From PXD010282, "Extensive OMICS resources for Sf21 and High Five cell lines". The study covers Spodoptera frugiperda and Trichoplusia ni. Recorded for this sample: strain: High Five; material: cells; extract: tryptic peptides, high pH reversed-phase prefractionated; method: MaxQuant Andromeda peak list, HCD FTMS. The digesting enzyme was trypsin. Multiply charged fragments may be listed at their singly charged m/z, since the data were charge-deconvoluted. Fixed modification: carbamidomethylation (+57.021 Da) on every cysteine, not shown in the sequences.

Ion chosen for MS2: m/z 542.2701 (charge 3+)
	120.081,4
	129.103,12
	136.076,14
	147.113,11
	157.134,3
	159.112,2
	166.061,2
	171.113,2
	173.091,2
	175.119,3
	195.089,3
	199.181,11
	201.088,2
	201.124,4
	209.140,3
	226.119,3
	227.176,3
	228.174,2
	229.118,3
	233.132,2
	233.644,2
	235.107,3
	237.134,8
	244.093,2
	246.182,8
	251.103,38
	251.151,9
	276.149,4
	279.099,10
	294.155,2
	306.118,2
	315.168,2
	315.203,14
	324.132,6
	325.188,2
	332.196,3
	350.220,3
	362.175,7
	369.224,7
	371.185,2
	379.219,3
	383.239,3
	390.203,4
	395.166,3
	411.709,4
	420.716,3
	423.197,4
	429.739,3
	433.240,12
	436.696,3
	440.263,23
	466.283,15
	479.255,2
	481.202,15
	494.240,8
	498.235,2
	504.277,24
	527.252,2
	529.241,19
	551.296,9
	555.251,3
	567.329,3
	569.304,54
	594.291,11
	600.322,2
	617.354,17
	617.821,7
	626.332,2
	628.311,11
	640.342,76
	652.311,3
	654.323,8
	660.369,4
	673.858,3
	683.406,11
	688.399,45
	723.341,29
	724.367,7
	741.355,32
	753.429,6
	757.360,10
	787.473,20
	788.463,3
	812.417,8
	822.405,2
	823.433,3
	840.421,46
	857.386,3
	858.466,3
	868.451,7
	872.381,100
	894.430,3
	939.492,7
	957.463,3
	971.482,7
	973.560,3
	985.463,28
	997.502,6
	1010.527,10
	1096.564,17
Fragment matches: y1 at 147.113 | y2 at 246.182 | y3 at 383.239 | y4 at 440.263 | y5 at 569.304 | y6 at 640.342 | y7 at 753.429 | y8 at 868.451 | y9 at 997.502 | y10 at 1096.564 | y12²⁺ at 673.858 | b2 at 279.099 | b4 at 529.241 | b5 at 628.311 | b6 at 757.360 | b7 at 872.381 | b7²⁺ at 436.696 | b8 at 985.463 | y1-H2O at 129.103 | y5-H2O at 551.296 | y5-H2O²⁺ at 276.149 | a2 at 251.103 | int AE-CO at 173.091 | int GH at 195.089 | int AE at 201.088 | int VE-CO at 201.124 | int HV-CO at 209.140 | int VE at 229.118 | int HV at 237.134 | int IH at 251.151 | int GHV at 294.155 | int EGH-H2O at 306.118 | int EGH at 324.132 | int IHV at 350.220 | int AEGH at 395.166 | int EGHV at 423.197 | int HVED at 481.202 | immonium Y at 136.076
First choice: DYIHVEDLAEGHVK 0.99
Mods: none; Chemical formula: C72H109N19O24; Mass error: -0.5 ppm; Taxon: Trichoplusia ni; Residues whose order the peaks leave open: D1-Y2, I3-H4